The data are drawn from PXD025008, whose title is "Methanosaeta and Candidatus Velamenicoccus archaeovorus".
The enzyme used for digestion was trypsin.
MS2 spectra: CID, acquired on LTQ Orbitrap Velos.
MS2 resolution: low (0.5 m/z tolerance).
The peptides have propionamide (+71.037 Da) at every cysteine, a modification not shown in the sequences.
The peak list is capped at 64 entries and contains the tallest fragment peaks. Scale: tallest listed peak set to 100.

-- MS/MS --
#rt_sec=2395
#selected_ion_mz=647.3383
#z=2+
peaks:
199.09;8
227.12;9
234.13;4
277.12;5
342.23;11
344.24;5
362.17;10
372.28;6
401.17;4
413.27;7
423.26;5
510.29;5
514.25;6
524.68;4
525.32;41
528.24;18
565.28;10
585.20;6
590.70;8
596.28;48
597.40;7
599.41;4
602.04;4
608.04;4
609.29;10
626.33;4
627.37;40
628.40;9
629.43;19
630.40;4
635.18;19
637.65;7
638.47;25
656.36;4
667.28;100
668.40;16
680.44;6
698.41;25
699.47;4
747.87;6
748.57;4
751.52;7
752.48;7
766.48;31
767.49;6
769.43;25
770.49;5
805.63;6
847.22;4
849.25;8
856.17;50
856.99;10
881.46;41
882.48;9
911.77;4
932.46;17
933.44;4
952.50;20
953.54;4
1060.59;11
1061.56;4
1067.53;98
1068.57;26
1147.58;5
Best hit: LLDADVAAYQSK (0.99)
Modified residues: none | Calculated monoisotopic mass: 1292.6612 Da | Share of listed intensity explained: 77% | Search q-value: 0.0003
Ions assigned: 227.12 = b2; 234.13 = y2; 342.23 = b3; 344.24 = y3-H2O; 362.17 = y3; 413.27 = b4; 510.29 = b5-H2O; 525.32 = y4; 528.24 = b5; 590.70 = y11^2+; 596.28 = y5; 597.40 = y5 M+1; 599.41 = a6; 609.29 = b6-H2O; 627.37 = b6; 628.40 = b6 M+1; 638.47 = precursor-H2O^2+; 667.28 = y6; 668.40 = y6 M+1; 680.44 = b7-H2O; 698.41 = b7; 699.47 = b7 M+1; 751.52 = b8-H2O; 766.48 = y7; 767.49 = y7 M+1; 769.43 = b8; 770.49 = b8 M+1; 881.46 = y8; 882.48 = y8 M+1; 932.46 = b9; 933.44 = b9 M+1; 952.50 = y9; 953.54 = y9 M+1; 1060.59 = b10; 1061.56 = b10 M+1; 1067.53 = y10; 1068.57 = y10 M+1; 1147.58 = b11